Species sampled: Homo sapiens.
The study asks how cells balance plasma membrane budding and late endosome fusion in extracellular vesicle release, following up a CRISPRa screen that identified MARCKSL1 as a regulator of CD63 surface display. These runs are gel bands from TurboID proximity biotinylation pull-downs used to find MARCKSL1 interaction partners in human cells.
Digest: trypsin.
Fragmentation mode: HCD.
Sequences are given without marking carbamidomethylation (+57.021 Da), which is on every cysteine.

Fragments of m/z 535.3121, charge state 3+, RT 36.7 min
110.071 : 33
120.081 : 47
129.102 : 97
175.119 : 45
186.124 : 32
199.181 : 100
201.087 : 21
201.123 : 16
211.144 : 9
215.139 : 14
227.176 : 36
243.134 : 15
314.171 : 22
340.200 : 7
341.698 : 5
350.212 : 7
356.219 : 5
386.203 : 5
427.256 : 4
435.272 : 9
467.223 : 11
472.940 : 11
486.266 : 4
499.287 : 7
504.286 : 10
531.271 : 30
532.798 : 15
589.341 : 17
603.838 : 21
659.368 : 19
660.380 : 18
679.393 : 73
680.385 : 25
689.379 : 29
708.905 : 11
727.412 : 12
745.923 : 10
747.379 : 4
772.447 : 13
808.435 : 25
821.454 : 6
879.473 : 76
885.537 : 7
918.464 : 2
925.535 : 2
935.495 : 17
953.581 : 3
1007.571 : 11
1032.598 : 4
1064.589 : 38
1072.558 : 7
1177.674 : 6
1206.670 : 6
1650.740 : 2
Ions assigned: 175.119 is y1 +R | 435.272 is y3 +FI | 679.393 is y5 +PF | 340.200 is y5++ | 808.435 is y6 +E | 879.473 is y7 +A | 1007.571 is y8 +K | 504.286 is y8++ | 1064.589 is y9 +G | 532.798 is y9++ | 1177.674 is y10 +L | 589.341 is y10++ | 689.379 is y12++ +EA | 745.923 is y13++ +L | 227.176 is b2 +LL | 356.219 is b3 +E | 427.256 is b4 +A | 925.535 is b9 | 199.181 is a2 | 186.124 is int GK | 201.087 is int EA | 215.139 is int LE-CO | 243.134 is int LE | 314.171 is int LEA | 386.203 is int GKAE | 120.081 is F immonium
Assignment: LLEALGKAEPFFIR 99%
Precursor error: +0.7 ppm
Explained intensity: 63%
Protein: Unconventional myosin-IXb (MYO9B, Q13459)
Taxon: Homo sapiens
Residues the ladder does not order: P10-F11, F12-I13